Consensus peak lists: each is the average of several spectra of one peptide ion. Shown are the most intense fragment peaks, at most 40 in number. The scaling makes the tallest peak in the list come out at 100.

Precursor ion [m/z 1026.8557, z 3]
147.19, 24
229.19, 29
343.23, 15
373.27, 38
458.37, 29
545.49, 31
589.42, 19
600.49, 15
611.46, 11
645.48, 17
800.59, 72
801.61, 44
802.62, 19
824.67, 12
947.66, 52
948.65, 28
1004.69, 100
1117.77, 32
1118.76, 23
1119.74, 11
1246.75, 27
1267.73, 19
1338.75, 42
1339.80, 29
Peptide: DLSGIMITVEHAAFM[Oxidation]AEELGFGVVDAVIK (prob. 85%)
Mods: oxidation on M15
Chemical formula: C138H220N32O43S2
Theoretical neutral mass: 3077.5453 Da
Intensity explained: 87%
Bonds covered: 10 of 28
Residues whose order the peaks leave open: D1-L2, S3-G4, I5-A13, F14-E17, G22-V24, D25-I28
Peaks accounted for:
147.19, 24 (y1)
229.19, 29 (b2)
343.23, 15 (n/a)
373.27, 38 (b4)
458.37, 29 (a5)
545.49, 31 (y5)
589.42, 19 (a6)
600.49, 15 (n/a)
611.46, 11 (n/a)
645.48, 17 (n/a)
800.59, 72 (y8)
801.61, 44 (y8 13C)
802.62, 19 (n/a)
824.67, 12 (n/a)
947.66, 52 (y9)
948.65, 28 (y9 13C)
1004.69, 100 (y10)
1117.77, 32 (y11)
1118.76, 23 (y11 13C)
1119.74, 11 (n/a)
1246.75, 27 (y12)
1267.73, 19 (b12 or b24++)
1338.75, 42 (b13)
1339.80, 29 (b13 13C)

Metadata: The sample derives from Zea mays. Fragmentation: HCD. Fragment tolerance: 0.5 m/z.